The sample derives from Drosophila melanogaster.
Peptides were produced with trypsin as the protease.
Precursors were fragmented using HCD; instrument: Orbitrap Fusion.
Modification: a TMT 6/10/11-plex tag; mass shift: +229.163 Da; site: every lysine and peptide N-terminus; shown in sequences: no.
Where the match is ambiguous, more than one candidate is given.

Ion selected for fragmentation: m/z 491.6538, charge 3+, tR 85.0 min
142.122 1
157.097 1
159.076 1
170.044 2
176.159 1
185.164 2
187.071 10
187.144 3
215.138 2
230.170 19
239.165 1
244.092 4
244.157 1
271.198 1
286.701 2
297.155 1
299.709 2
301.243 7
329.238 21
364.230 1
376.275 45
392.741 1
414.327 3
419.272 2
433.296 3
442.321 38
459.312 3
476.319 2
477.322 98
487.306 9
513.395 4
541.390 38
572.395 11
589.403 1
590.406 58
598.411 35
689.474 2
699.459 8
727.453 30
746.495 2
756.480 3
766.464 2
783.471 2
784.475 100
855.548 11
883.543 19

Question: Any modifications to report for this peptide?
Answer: No, none to report.

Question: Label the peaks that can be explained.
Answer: y_1 +K (376.275), y_2 +T (477.322), y_2^2 (239.165), y_3 +L (590.406), y_4 +V (689.474), y_5 +G (746.495), b_1 +V (329.238), b_2 +L (442.321), b_3 +V (541.390), b_4 +G (598.411), b_5 +E (727.453), b_6 +G (784.475), b_7 +V (883.543), y_2-H2O (459.312), y_3-H2O (572.395), y_3-H2O^2 (286.701), b_6-H2O (766.464), a_1 (301.243), a_2 (414.327), a_3 (513.395), a_5 (699.459), a_6 (756.480), a_7 (855.548), int VG (157.097), int GE-CO (159.076), int GE (187.071), int LT-CO (187.144), int LT (215.138), int GEG (244.092), intact tag (230.170)

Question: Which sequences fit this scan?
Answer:
- VLVGEGVLTK: near certain